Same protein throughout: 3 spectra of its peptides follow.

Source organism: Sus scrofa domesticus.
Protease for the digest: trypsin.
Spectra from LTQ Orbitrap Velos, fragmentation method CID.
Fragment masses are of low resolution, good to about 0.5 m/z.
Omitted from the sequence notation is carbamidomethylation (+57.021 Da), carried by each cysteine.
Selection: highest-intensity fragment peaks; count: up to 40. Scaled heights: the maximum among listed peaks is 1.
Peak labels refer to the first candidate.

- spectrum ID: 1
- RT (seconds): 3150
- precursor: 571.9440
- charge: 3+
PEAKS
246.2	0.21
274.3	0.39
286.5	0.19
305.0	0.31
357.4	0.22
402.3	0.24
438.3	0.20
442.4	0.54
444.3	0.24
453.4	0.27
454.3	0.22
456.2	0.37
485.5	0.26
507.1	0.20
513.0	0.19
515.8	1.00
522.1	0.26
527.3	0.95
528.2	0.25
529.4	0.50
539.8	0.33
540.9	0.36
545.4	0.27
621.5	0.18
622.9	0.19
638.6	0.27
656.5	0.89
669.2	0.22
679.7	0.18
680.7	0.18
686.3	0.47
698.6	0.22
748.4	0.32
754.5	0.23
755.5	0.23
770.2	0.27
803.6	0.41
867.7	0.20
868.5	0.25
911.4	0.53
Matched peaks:
mz,ion
357.4,y3
527.3,y5
656.5,y6
803.6,y7
402.3,y7++
911.4,b7
456.2,b7++
622.9,b10++
679.7,b11++
453.4,y4-NH3
748.4,b6 or y12++
528.2,y5 M+1
Hits:
* AM(ox)EREDYFEGIPLK [99%]

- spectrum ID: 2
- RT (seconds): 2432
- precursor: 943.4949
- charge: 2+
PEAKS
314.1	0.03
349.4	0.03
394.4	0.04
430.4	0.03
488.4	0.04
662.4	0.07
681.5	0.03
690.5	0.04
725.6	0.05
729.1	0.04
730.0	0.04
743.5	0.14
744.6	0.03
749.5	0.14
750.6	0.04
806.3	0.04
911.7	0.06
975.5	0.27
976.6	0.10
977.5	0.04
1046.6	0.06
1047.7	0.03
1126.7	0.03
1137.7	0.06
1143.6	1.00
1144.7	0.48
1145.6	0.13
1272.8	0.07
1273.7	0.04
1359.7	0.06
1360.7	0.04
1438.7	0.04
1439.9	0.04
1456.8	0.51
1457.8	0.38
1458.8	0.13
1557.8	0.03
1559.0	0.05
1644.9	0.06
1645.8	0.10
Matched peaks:
mz,ion
349.4,y3
662.4,y6
749.5,y7
975.5,y9
488.4,y9++
1046.6,y10
1143.6,y11
1272.8,y12
1359.7,y13
1456.8,y14
729.1,y14++
1557.8,y15
1644.9,y16
430.4,b4
743.5,b7
911.7,b9
1137.7,b11
1126.7,y11-NH3
1438.7,y14-H2O
1439.9,y14-NH3
725.6,b7-H2O
744.6,b7 M+1
750.6,y7 M+1
976.6,y9 M+1
1047.7,y10 M+1
1144.7,y11 M+1
1273.7,y12 M+1
1360.7,y13 M+1
1457.8,y14 M+1
Hits:
* KISTPSEPAPESSILSSR [99%]

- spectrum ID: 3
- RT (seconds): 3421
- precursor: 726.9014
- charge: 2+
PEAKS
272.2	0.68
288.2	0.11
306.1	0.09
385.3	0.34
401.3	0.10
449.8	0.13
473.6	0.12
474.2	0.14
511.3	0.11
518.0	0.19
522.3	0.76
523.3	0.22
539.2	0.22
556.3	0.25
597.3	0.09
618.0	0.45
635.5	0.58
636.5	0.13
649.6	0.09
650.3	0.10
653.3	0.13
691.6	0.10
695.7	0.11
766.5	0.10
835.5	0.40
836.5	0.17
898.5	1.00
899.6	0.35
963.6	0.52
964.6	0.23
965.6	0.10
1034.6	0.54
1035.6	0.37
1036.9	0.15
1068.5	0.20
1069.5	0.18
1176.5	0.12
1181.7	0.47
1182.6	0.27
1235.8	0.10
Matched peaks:
mz,ion
272.2,y2
385.3,y3
522.3,y4
635.5,y5
835.5,y7
963.6,y8
1034.6,y9
518.0,y9++
618.0,y11++
691.6,y12++
306.1,b3
1068.5,b10
1181.7,b11
288.2,b3-H2O
401.3,b4-H2O
523.3,y4 M+1
636.5,y5 M+1
836.5,y7 M+1
964.6,y8 M+1
1035.6,y9 M+1
1182.6,b11 M+1
Hits:
* AFSIAQEALHIPR [99%]

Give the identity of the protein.
Calmin (CLMN, A0A8D1V7X1).

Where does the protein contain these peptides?
AFSIAQEALHIPR (250-262), KISTPSEPAPESSILSSR (394-411), AMEREDYFEGIPLK (556-569).

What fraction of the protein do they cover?
45/1135 residues (4%).